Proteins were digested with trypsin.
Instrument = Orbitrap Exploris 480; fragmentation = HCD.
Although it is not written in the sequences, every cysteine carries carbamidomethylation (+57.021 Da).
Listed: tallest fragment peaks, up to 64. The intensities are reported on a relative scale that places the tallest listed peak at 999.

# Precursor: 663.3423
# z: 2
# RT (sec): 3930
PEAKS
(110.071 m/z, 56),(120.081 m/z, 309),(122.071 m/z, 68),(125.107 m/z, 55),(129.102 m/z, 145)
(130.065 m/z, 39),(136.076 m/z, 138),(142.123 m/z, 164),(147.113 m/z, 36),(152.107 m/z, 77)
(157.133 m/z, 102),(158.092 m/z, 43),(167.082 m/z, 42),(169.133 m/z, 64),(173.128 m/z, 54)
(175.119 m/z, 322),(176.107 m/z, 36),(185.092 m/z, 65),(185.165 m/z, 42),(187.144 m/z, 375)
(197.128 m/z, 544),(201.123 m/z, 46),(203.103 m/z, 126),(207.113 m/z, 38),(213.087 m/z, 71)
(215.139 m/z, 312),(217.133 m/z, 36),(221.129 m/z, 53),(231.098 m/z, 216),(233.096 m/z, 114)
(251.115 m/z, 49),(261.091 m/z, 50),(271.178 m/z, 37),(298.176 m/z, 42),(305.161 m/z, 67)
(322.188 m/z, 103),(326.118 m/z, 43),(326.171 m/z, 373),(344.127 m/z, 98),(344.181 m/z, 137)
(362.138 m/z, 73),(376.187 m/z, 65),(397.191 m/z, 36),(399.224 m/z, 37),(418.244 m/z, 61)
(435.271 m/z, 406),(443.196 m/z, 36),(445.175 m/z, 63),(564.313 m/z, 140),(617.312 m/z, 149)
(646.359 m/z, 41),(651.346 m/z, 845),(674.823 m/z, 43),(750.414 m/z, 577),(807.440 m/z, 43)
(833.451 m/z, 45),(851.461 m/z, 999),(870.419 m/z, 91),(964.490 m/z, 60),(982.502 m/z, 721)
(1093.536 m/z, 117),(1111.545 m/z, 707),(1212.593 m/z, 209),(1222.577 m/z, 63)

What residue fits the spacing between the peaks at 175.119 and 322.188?
Gap 147.069: phenylalanine (F), residue mass 147.068.

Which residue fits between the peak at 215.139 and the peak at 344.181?
Measured gap 129.042 versus residue mass 129.043: a match to glutamate (E).

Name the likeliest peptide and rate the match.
{"LTEMTVSEIFR": "secure, 99%"}

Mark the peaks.
851.461 -> y7, 651.346 -> y5, 982.502 -> y8, 1111.545 -> y9, 750.414 -> y6, 197.128 -> b2-18, 435.271 -> y3, 187.144 -> a2, 175.119 -> y1, 215.139 -> b2, 120.081 -> Imm-F, 231.098 -> TE internal, 1212.593 -> y10, 564.313 -> y4, 344.181 -> b3, 203.103 -> TE-28 internal, 1093.536 -> y9-18, 233.096 -> MT internal, 322.188 -> y2, 344.127 -> TEM-18 internal, 362.138 -> TEM internal, 213.087 -> TE-18 internal, 305.161 -> y2-17, 418.244 -> y3-17, 964.490 -> y8-18, 173.128 -> TV-28 internal, 261.091 -> EM internal, 201.123 -> TV internal, 833.451 -> y7-18, 158.092 -> y1-17

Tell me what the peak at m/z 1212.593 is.
The peak at m/z 1212.593 is assigned to y10, which represents the last 10 residues (TEMTVSEIFR), charge 1+.